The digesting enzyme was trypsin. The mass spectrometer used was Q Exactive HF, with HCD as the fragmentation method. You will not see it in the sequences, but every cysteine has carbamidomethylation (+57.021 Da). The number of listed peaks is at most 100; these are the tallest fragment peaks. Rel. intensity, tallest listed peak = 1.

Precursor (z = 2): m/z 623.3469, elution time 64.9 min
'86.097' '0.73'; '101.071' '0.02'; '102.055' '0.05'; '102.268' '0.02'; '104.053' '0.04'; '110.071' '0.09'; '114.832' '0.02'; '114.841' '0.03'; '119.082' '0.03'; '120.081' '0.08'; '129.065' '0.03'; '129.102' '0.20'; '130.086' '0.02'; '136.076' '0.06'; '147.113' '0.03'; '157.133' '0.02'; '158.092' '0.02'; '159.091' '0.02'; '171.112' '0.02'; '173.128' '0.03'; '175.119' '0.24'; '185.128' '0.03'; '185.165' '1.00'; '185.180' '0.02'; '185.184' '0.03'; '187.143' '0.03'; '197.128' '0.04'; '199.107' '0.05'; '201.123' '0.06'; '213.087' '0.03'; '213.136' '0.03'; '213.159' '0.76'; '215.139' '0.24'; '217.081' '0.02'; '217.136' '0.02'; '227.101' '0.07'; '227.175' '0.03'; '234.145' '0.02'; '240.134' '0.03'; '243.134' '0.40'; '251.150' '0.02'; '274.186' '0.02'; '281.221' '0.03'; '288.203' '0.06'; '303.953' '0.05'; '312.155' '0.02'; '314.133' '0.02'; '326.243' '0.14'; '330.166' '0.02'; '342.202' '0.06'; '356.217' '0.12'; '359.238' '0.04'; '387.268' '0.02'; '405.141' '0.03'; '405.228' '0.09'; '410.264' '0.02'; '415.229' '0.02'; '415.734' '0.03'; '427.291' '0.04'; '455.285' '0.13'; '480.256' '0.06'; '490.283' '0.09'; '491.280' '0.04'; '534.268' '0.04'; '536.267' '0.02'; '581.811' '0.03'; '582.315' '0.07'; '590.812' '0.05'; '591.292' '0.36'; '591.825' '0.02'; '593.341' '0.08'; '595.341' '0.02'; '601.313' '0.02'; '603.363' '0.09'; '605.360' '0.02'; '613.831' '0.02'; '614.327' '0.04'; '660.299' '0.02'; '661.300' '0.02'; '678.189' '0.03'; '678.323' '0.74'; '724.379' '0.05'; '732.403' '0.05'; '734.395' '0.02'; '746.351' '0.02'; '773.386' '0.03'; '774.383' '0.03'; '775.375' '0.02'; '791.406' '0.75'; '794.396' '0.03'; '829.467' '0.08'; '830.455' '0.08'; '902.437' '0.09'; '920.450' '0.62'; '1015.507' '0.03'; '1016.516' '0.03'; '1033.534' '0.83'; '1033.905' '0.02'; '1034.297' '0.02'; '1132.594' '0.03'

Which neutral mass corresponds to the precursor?
It is 1244.679 Da, since (m/z − 1.00728) × 2 gives that value.

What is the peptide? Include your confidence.
LVLELSGEMVR 0.99

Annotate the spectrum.
185.165 (a2) | 1033.534 (y9) | 213.159 (b2) | 791.406 (y7) | 678.323 (y6) | 86.097 (imm. L/I) | 920.450 (y8) | 243.134 (int LE) | 591.292 (y5) | 175.119 (y1) | 215.139 (int LE-CO) | 326.243 (b3) | 455.285 (b4) | 356.217 (int LEL) | 405.228 (y3) | 902.437 (y8-H2O) | 342.202 (int VLE) | 201.123 (int LS) | 102.055 (imm. E) | 427.291 (a4) | 104.053 (imm. M) | 534.268 (y4) | 405.141 (int SGEM) | 1132.594 (y10) | 774.383 (y7-NH3) | 1016.516 (y9-NH3) | 173.128 (int LS-CO) | 274.186 (y2) | 661.300 (y6-NH3) | 158.092 (y1-NH3) | 330.166 (int ELS) | 312.155 (int ELS-H2O)
Likely co-fragmented peptide: TQIHIMPDTPEIMLAR [z=3] - 359.238 (y3) | 480.256 (b4) | 490.283 (y4) | 593.341 (b5) | 603.363 (y5) | 724.379 (b6) | 732.403 (y6)